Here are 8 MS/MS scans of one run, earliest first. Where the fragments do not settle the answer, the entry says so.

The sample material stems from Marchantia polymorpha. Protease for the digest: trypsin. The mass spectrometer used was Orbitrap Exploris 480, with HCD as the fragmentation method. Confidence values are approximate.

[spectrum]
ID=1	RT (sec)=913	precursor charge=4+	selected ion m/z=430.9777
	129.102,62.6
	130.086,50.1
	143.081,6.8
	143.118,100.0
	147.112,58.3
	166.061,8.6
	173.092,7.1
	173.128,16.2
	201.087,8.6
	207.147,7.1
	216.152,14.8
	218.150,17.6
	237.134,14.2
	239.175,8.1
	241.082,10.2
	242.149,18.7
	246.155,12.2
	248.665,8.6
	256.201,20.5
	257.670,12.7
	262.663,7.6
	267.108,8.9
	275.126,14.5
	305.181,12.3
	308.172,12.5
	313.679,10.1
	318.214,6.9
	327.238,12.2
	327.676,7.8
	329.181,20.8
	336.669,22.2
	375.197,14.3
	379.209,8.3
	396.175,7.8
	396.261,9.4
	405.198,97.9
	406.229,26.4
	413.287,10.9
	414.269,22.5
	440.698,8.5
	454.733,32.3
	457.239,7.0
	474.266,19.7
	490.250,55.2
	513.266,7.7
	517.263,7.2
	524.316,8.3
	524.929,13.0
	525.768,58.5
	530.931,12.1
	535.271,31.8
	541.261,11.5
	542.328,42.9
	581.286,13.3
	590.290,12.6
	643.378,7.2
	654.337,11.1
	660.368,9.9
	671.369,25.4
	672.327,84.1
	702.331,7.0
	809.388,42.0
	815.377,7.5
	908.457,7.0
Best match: LK(me)ASQEAAVHHETSAK - 90%
Peak assignments: 147.11 y1+ | 218.15 y2+ | 305.18 y3+ | 406.23 y4+ | 535.27 y5+ | 672.33 y6+ | 336.67 y6++ | 809.39 y7+ | 405.20 y7++ | 908.46 y8+ | 454.73 y8++ | 490.25 y9++ | 525.77 y10++ | 590.29 y11++ | 256.20 b2+ | 327.24 b3+ | 414.27 b4+ | 542.33 b5+ | 671.37 b6+ | 129.10 y1-H2O+ | 130.09 y1-NH3+ | 517.26 y5-H2O+ | 581.29 y11-H2O++ | 239.18 b2-NH3+ | 396.26 b4-H2O+ | 524.32 b5-H2O+ | 262.66 b5-H2O++ | 654.34 b6-NH3+ | 327.68 b6-NH3++ | 643.38 a6+ | 143.08 internal AA | 173.09 internal EA-CO | 201.09 internal EA | 237.13 internal VH | 242.15 internal AAV | 267.11 internal HE | 275.13 internal HH | 308.17 internal AVH | 379.21 internal AAVH

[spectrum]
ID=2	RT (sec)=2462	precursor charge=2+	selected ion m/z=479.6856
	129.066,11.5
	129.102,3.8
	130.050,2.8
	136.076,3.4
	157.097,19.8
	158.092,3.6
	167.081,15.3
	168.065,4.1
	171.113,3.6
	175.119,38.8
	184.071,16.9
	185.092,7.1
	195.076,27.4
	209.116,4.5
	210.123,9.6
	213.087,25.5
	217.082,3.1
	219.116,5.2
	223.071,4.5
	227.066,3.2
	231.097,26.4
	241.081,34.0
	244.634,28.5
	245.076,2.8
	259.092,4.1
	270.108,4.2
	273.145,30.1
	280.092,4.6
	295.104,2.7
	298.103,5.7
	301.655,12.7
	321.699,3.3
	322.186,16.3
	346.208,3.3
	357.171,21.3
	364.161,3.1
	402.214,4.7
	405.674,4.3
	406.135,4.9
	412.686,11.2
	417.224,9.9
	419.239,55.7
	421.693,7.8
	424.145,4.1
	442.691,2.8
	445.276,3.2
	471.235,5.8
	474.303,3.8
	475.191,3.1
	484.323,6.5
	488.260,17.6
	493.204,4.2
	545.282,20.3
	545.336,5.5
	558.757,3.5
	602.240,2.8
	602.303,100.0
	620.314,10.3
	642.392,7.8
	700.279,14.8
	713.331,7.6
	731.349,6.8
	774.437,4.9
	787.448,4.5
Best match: EEGGS(ph)PFR - 99%
Peak assignments: 175.12 y1+ | 322.19 y2+ | 419.24 y3+ | 700.28 y6+ | 259.09 b2+ | 158.09 y1-NH3+ | 402.21 y3-NH3+ | 488.26 y4-H3PO4+ | 244.63 y4-H3PO4++ | 545.28 y5-H3PO4+ | 273.15 y5-H3PO4++ | 602.30 y6-H3PO4+ | 301.66 y6-H3PO4++ | 731.35 y7-H3PO4+ | 241.08 b2-H2O+ | 298.10 b3-H2O+ | 231.10 a2+

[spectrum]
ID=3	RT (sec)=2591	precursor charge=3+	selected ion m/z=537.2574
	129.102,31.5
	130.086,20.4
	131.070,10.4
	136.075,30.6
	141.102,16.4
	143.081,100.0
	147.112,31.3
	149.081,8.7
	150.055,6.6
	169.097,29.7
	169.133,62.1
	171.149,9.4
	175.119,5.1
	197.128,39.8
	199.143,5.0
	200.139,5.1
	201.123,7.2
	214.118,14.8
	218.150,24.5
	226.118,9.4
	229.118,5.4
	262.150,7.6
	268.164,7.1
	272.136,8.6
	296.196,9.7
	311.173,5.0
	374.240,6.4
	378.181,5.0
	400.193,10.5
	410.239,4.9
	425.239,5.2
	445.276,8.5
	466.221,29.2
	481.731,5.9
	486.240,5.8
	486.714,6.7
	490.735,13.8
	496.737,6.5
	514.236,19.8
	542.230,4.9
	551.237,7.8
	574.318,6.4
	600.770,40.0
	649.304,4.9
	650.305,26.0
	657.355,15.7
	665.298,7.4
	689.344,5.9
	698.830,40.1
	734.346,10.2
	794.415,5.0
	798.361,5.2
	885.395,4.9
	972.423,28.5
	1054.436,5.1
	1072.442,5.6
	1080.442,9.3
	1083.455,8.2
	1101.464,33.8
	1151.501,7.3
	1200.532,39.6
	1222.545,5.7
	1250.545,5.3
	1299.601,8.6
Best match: AAAPVVESSSDEAGVAK plus a sodium ion in place of a proton (+21.982 Da), site not determined - 90%
Peak assignments: 147.11 y1+ | 218.15 y2+ | 374.24 y4+ | 445.28 y5+ | 574.32 y6+ | 798.36 y8+ | 885.40 y9+ | 972.42 y10+ | 486.71 y10++ | 1101.46 y11+ | 551.24 y11++ | 1200.53 y12+ | 600.77 y12++ | 1299.60 y13+ | 650.31 y13++ | 698.83 y14++ | 466.22 y14+++ | 734.35 y15++ | 143.08 b2+ | 214.12 b3+ | 311.17 b4+ | 410.24 b5+ | 129.10 y1-H2O+ | 130.09 y1-NH3+ | 200.14 y2-H2O+ | 201.12 y2-NH3+ | 1083.46 y11-H2O+ | 542.23 y11-H2O++ | 141.10 internal AP-CO | 169.10 internal AP | 169.13 internal PV-CO | 171.15 internal VV-CO | 197.13 internal PV | 199.14 internal VV | 229.12 internal VE | 268.16 internal APV | 296.20 internal PVV | 425.24 internal PVVE

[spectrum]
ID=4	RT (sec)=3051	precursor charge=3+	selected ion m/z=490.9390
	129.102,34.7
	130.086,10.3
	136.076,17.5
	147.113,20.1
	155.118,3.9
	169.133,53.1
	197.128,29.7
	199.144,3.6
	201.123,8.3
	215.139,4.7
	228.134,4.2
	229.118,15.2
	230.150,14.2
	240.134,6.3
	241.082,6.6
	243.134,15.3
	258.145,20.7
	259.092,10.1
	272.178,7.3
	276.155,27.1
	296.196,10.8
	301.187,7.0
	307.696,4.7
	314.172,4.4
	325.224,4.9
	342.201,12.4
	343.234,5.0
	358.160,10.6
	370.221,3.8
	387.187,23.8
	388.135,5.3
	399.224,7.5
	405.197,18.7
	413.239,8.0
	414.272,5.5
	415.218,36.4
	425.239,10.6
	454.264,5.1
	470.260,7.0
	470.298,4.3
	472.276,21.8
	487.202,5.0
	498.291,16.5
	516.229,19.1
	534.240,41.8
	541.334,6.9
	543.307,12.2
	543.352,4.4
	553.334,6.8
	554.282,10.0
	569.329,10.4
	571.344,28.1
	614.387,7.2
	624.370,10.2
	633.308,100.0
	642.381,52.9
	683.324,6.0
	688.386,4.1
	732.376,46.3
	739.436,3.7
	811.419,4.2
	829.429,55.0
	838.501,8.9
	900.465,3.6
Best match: TKLEVAPVVEEEK - 99%
Peak assignments: 147.11 y1+ | 276.16 y2+ | 405.20 y3+ | 534.24 y4+ | 633.31 y5+ | 732.38 y6+ | 829.43 y7+ | 415.22 y7++ | 900.47 y8+ | 230.15 b2+ | 343.23 b3+ | 472.28 b4+ | 571.34 b5+ | 642.38 b6+ | 739.44 b7+ | 370.22 b7++ | 838.50 b8+ | 129.10 y1-H2O+ | 130.09 y1-NH3+ | 258.15 y2-H2O+ | 387.19 y3-H2O+ | 516.23 y4-H2O+ | 811.42 y7-H2O+ | 325.22 b3-H2O+ | 454.26 b4-H2O+ | 553.33 b5-H2O+ | 624.37 b6-H2O+ | 543.35 a5+ | 614.39 a6+ | 169.13 internal PV-CO | 197.13 internal PV | 199.14 internal VV | 201.12 internal EV-CO | 215.14 internal LE-CO | 229.12 internal EV | 241.08 internal EE-H2O | 243.13 internal LE | 259.09 internal EE | 296.20 internal PVV | 342.20 internal LEV | 358.16 internal VEE | 388.14 internal EEE | 413.24 internal LEVA | 425.24 internal PVVE | 470.30 internal KLEV | 487.20 internal VEEE | 554.28 internal PVVEE | 683.32 internal PVVEEE

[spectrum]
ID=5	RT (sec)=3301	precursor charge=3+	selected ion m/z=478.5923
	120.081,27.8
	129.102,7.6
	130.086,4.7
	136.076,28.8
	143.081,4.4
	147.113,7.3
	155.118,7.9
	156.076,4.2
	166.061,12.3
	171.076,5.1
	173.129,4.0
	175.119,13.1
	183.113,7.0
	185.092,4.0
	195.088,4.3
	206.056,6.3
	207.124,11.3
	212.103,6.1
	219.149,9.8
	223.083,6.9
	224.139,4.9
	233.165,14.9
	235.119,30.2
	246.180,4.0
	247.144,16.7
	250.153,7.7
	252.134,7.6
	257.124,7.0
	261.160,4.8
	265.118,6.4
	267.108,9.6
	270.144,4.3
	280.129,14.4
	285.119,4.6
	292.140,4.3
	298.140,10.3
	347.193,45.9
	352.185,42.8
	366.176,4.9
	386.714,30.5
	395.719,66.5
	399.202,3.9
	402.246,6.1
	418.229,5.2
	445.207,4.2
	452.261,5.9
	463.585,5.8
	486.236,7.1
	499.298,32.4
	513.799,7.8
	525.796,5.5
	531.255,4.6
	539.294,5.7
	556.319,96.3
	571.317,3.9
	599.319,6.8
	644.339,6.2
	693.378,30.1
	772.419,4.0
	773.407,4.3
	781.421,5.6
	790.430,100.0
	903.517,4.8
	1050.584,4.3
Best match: NS(-h2o)TVFIPHGPGAVR - 75%; alternatively NST(-h2o)VFIPHGPGAVR - 10%
The doubt is over which residue is modified.
Peak assignments (top candidate): 175.12 y1+ | 402.25 y4+ | 499.30 y5+ | 250.15 y5++ | 556.32 y6+ | 693.38 y7+ | 347.19 y7++ | 790.43 y8+ | 395.72 y8++ | 903.52 y9+ | 452.26 y9++ | 1050.58 y10+ | 525.80 y10++ | 285.12 b3+ | 531.26 b5+ | 644.34 b6+ | 539.29 y6-NH3+ | 773.41 y8-NH3+ | 166.06 b2-H2O+ | 267.11 b3-H2O+ | 366.18 b4-H2O+ | 156.08 a2+ | 257.12 a3+ | 143.08 internal S(-h2o)T-CO | 171.08 internal S(-h2o)T | 195.09 internal HG | 207.12 internal PH-CO | 212.10 internal GPG | 219.15 internal VF-CO | 233.17 internal FI-CO | 235.12 internal PH | 247.14 internal VF | 252.13 internal S(-h2o)TV-H2O | 261.16 internal FI | 270.14 internal S(-h2o)TV | 292.14 internal PHG | 120.08 imm F

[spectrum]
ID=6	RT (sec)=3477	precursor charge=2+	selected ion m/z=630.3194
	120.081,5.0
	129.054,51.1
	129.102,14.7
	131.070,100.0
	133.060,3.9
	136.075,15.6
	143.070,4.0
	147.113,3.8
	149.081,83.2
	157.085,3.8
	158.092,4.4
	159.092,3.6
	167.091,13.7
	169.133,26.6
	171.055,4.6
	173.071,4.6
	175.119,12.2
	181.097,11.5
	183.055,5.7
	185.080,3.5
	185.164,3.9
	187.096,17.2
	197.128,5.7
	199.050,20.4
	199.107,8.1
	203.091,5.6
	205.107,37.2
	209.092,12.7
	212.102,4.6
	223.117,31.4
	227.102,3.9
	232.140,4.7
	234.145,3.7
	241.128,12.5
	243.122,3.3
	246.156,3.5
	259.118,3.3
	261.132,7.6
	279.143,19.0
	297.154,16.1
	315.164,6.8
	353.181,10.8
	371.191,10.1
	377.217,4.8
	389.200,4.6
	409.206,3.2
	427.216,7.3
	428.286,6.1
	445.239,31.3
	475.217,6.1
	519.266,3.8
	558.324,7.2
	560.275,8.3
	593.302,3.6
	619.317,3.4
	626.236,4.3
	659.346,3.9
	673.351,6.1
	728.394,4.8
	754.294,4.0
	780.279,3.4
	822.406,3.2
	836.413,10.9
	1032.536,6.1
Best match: EPPVYDIPNSK selected as M+1 - 90%
Peak assignments: 147.11 y1+ | 234.15 y2+ | 445.24 y4+ | 558.32 y5+ | 673.35 y6+ | 836.41 y7+ | 1032.54 y9+ | 227.10 b2+ | 129.10 y1-H2O+ | 209.09 b2-H2O+ | 199.11 a2+ | 136.08 imm Y

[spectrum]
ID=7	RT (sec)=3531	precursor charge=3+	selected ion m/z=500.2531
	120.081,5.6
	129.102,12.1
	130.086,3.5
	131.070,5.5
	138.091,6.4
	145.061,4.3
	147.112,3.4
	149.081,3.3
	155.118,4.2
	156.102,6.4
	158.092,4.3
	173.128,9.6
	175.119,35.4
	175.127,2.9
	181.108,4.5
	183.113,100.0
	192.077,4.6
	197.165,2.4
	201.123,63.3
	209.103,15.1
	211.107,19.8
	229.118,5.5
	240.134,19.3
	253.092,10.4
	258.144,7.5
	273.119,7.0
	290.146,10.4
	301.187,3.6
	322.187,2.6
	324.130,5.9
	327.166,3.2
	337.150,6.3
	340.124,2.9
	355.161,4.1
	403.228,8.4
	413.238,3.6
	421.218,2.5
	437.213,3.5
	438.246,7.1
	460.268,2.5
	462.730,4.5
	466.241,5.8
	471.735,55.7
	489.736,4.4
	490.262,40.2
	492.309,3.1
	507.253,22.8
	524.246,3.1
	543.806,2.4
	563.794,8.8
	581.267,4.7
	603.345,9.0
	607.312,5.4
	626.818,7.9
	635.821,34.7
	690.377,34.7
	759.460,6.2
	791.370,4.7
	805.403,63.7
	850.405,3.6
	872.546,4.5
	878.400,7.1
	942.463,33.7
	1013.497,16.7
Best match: EVGSLAHDSLSIDR - 99%
Peak assignments: 175.12 y1+ | 290.15 y2+ | 403.23 y3+ | 490.26 y4+ | 603.35 y5+ | 690.38 y6+ | 805.40 y7+ | 942.46 y8+ | 471.74 y8++ | 1013.50 y9+ | 507.25 y9++ | 563.79 y10++ | 607.31 y11++ | 635.82 y12++ | 229.12 b2+ | 158.09 y1-NH3+ | 273.12 y2-NH3+ | 462.73 y8-H2O++ | 626.82 y12-H2O++ | 211.11 b2-H2O+ | 355.16 b4-H2O+ | 791.37 b8-H2O+ | 878.40 b9-H2O+ | 201.12 a2+ | 258.14 a3+ | 145.06 internal GS | 181.11 internal AH-CO | 209.10 internal AH | 253.09 internal HD | 322.19 internal LAH | 324.13 internal AHD | 340.12 internal HDS | 437.21 internal LAHD

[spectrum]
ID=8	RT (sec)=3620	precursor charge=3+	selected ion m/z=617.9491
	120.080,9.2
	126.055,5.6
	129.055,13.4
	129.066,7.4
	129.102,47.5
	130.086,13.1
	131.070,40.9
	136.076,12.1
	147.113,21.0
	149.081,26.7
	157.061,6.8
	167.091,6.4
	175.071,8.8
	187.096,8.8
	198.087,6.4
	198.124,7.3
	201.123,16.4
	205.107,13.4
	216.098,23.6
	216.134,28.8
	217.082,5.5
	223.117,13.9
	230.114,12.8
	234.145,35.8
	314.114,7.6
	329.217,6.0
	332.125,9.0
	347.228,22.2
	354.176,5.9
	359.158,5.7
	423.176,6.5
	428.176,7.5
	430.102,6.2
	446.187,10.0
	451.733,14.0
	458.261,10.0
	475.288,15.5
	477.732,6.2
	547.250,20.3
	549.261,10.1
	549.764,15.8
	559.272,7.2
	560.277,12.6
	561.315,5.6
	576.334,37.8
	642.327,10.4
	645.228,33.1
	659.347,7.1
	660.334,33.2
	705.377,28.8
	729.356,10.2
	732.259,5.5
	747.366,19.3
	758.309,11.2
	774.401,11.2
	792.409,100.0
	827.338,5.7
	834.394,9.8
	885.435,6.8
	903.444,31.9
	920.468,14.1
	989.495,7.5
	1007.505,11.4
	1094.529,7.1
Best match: S(ph)KSFDLSSQSETQLSK - 55%; alternatively SKS(ph)FDLSSQSETQLSK - 45%
The doubt is over which residue is modified.
Peak assignments (top candidate): 147.11 y1+ | 234.15 y2+ | 347.23 y3+ | 475.29 y4+ | 576.33 y5+ | 705.38 y6+ | 792.41 y7+ | 920.47 y8+ | 1007.51 y9+ | 1094.53 y10+ | 645.23 b5+ | 758.31 b6+ | 423.18 b7++ | 129.10 y1-H2O+ | 130.09 y1-NH3+ | 216.13 y2-H2O+ | 329.22 y3-H2O+ | 458.26 y4-NH3+ | 774.40 y7-H2O+ | 903.44 y8-NH3+ | 451.73 y8-H2O++ | 989.50 y9-H2O+ | 198.12 b2-H3PO4+ | 547.25 b5-H3PO4+ | 314.11 b5-H2O++ | 660.33 b6-H3PO4+ | 747.37 b7-H3PO4+ | 827.34 b7-H2O+ | 834.39 b8-H3PO4+ | 157.06 internal SS-H2O | 175.07 internal SS | 198.09 internal SQ-H2O | 201.12 internal LS | 216.10 internal SQ | 217.08 internal SE | 230.11 internal TQ | 359.16 internal ETQ | 446.19 internal QSET | 120.08 imm F